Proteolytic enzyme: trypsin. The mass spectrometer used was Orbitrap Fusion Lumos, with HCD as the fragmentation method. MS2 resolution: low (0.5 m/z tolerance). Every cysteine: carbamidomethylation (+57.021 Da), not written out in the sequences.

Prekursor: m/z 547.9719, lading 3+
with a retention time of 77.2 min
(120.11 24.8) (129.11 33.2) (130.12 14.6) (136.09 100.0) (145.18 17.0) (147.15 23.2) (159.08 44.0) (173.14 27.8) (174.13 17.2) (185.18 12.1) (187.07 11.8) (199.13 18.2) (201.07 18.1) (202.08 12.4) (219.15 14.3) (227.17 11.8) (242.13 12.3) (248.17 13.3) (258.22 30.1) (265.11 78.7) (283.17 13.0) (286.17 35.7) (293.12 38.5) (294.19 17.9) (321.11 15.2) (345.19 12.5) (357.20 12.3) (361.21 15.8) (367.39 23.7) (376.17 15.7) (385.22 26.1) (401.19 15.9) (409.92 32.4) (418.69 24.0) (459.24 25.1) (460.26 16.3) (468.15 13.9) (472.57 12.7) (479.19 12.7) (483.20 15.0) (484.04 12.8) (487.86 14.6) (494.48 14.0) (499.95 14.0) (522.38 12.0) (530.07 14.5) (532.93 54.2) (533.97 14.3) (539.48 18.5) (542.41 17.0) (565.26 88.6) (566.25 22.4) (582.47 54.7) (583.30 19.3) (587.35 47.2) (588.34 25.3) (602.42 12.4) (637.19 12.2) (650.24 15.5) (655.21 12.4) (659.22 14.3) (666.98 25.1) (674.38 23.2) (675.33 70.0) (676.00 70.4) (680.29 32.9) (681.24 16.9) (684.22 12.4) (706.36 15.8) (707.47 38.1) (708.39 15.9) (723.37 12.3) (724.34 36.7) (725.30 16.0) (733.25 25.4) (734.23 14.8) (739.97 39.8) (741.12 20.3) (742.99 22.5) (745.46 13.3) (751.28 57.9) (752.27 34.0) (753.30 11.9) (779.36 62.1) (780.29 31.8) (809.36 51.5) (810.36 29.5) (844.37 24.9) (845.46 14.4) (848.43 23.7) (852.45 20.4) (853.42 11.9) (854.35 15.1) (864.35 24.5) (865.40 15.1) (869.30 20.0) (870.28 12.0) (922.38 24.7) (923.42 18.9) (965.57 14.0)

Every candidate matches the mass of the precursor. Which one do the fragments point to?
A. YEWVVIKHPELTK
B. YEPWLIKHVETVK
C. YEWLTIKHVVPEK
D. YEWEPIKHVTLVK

A. b and y ion matches: 15 for A, 7 for B, 13 for C and 8 for D.

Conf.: 0.99
Explained peaks:
mz,ion
136.09,imm Y
265.11,a2
675.33,y11^2
582.47,y10^2
532.93,y9^2
587.35,y5
159.08,imm W
739.97,y12^2
293.12,b2
724.34,y6
129.11,y1-H2O
147.15,y1
852.45,y7
725.30,y6+i
361.21,y3
483.20,y8^2
965.57,y8
248.17,y2
479.19,b3
853.42,y7+i